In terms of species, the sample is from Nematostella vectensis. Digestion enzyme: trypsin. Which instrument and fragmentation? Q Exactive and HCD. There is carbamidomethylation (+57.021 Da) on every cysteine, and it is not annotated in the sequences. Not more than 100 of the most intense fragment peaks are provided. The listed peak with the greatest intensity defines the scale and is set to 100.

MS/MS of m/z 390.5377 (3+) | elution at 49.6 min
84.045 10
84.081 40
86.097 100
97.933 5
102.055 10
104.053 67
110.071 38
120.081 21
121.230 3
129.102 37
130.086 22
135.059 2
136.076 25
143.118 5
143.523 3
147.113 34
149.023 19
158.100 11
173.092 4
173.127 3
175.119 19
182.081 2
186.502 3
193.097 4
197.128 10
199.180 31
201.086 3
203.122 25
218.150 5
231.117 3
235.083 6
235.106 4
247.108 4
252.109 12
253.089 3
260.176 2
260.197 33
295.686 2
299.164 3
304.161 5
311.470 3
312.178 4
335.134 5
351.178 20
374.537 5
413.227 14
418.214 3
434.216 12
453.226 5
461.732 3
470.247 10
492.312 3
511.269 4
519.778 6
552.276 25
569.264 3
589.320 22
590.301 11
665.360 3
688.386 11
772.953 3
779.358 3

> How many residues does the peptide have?
Its length is 10 residues.

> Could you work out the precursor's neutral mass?
1168.591 Da, obtained as 3 × (m/z − 1.00728).

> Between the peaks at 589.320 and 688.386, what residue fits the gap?
gap=99.066; residue=valine (V); residue mass=99.068

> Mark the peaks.
86.097,immonium L/I
104.053,immonium M
84.081,immonium K-17
110.071,immonium H
129.102,y1-18
147.113,y1
260.197,y2
203.122,a2
130.086,y1-17
589.320,y5
351.178,VNH internal
413.227,y7^2
252.109,NH internal
688.386,y6
470.247,y8^2
84.045,immonium E-18
102.055,immonium E
519.778,y9^2
511.269,y9-17^2
173.092,AE-28 internal
461.732,y8-17^2
201.086,AE internal
231.117,b2

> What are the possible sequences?
MVNHVAEELK
Match probability: 0.99
Close rivals: none in contention

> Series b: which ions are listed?
b2.

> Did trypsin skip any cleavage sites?
None present.